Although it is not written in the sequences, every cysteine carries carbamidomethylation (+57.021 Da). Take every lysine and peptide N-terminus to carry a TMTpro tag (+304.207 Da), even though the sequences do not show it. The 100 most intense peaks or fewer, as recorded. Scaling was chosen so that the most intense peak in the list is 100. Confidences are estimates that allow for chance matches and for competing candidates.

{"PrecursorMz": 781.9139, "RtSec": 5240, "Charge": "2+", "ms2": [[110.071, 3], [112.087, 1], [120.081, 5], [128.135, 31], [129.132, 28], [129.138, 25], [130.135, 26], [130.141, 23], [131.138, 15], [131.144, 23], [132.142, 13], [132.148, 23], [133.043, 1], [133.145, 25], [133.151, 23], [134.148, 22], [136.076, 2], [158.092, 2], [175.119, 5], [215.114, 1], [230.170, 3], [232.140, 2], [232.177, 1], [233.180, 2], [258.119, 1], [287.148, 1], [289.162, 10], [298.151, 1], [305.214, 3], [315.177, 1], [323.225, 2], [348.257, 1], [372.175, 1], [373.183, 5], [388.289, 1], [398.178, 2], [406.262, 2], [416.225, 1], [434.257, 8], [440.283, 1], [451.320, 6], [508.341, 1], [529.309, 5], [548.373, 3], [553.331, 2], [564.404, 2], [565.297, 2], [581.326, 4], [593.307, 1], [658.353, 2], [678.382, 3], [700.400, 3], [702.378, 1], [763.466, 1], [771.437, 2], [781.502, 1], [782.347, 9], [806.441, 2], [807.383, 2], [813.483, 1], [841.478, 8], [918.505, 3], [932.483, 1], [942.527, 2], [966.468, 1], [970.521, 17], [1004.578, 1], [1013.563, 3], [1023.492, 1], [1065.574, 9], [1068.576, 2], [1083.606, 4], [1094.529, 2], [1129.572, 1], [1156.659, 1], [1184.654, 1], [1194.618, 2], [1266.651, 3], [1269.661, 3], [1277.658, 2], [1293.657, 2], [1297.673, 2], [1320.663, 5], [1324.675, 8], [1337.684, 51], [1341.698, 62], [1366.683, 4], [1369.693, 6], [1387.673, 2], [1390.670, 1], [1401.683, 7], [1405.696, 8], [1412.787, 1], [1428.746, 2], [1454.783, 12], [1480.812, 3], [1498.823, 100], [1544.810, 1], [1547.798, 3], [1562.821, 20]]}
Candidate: EFFLELTM[Oxidation]GR (almost certain)
Monoisotopic mass: 1561.8135 Da
Share of listed intensity explained: 52%
Bonds covered: 8 of 9
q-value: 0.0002
Order not fixed by the main ion series: F3-L4
Peak identities: 128.135 reporter, 129.132 reporter, 130.135 reporter, 129.138 reporter, 133.145 reporter, 133.151 reporter, 130.141 reporter, 131.144 reporter, 132.148 reporter, 134.148 reporter, 1562.821 precursor, 970.521 b5, 131.138 reporter, 132.142 reporter, 1065.574 y9-CH4SO, 434.257 b1, 841.478 b4, 529.309 y5-CH4SO, 175.119 y1, 120.081 immonium F, 581.326 b2, 1083.606 b6, 918.505 y8-CH4SO, 700.400 a3, 305.214 cleaved tag, 771.437 y7-CH4SO, 232.140 y2, 942.527 a5, 158.092 y1-NH3, 406.262 a1, 553.331 a2, 658.353 y6-CH4SO, 1129.572 y9, 1184.654 b7, 593.307 y5, 1156.659 a7, 416.225 y4-CH4SO, 813.483 a4, 112.087 immonium R-NH3, 315.177 y3-CH4SO, 215.114 y2-NH3

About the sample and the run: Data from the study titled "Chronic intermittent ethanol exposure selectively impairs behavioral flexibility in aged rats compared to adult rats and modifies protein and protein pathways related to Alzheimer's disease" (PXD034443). The sample was taken from Rattus norvegicus. Sample details: material: hippocampus; time: aged (70 weeks old at start); tmt mix: ethanol gavage and water gavage rats; fraction: 8. The digest was prepared with trypsin. MS used: Q Exactive HF.